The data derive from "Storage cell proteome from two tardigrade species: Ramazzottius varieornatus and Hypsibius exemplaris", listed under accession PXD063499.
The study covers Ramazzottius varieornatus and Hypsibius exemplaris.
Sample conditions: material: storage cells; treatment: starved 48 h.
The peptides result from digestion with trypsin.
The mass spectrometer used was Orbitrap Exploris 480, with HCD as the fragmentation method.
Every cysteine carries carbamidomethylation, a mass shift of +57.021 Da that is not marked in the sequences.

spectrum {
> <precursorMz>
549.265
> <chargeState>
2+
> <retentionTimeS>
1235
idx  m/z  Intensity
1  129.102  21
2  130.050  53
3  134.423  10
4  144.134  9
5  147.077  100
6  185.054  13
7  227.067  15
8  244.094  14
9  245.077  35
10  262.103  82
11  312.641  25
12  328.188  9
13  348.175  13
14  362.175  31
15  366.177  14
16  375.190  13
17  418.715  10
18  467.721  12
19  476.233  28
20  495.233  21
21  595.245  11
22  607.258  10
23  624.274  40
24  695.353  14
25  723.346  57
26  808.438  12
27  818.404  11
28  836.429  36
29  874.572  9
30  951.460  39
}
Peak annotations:
y1 147.08
y2 262.10
y3 375.19
b4 495.23
b5 624.27
b5++ 312.64
b6 723.35
b6++ 362.18
b7 836.43
b7++ 418.72
b8 951.46
b8++ 476.23
y1-NH3 130.05
y2-H2O 244.09
y2-NH3 245.08
b5-NH3 607.26
b8-NH3++ 467.72
a6 695.35
a7 808.44
int(VLD) 328.19
int(HEV) 366.18
Rank 1: KNDHEVLDQ - 99%
Formula: C45H72N14O18 | Intensity explained: 85% | Species: Ramazzottius varieornatus | Cleavage: one end was not made by the enzyme